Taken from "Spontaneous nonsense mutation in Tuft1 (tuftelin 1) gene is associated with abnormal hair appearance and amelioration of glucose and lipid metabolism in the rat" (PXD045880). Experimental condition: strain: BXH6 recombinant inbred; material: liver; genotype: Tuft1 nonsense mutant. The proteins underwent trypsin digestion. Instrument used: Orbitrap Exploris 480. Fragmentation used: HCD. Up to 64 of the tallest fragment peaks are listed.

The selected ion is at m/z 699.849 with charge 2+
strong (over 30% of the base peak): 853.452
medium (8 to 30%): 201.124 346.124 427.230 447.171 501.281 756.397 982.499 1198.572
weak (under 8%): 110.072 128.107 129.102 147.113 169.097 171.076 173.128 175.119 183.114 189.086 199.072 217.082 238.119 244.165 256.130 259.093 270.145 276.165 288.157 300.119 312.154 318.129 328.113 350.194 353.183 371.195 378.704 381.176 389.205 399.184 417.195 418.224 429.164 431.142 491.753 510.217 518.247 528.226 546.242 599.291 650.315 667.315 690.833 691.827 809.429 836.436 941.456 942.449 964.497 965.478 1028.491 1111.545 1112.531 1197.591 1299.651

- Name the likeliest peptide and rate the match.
  1) VTSEEPGPTPQTR: secure

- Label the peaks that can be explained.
  * 853.452 = y8
* 427.230 = y8++
* 346.124 = internal SEE
* 501.281 = y4
* 1198.572 = y11
* 201.124 = b2
* 447.171 = internal TSEE
* 756.397 = y7
* 982.499 = y9
* 217.082 = internal SE
* 173.128 = a2
* 546.242 = b5
* 270.145 = b3-H2O
* 399.184 = b4-H2O
* 417.195 = b4
* 518.247 = a5
* 189.086 = internal TS
* 528.226 = b5-H2O
* 259.093 = internal EE
* 1111.545 = y10
* 350.194 = y6++
* 175.119 = y1
* 318.129 = internal TSE
* 300.119 = internal TSE-H2O
* 328.113 = internal SEE-H2O
* 690.833 = precursor-H2O++
* 381.176 = internal EPGP
* 256.130 = internal GPT
* 353.183 = internal PGPT
* 964.497 = y9-H2O
* 418.224 = y8-H2O++
* 183.114 = b2-H2O
* 491.753 = y9++
* 836.436 = y8-NH3
* 389.205 = a4
* 199.072 = internal SE-H2O
* 171.076 = internal TS-H2O
* 965.478 = y9-NH3
* 378.704 = y7++
* 276.165 = y2
* 650.315 = y12++
* 288.157 = b3
* 238.119 = internal GPT-H2O

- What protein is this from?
  Enhancer trap locus 4 (Etl4, A0A8I6GEH8), residues 1137 to 1149; it is shared, with other genes numbering 1.

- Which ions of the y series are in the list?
  y1, y2, y4, y6, y7, y8, y9, y10, y11 and y12.

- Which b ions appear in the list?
  b2, b3, b4 and b5.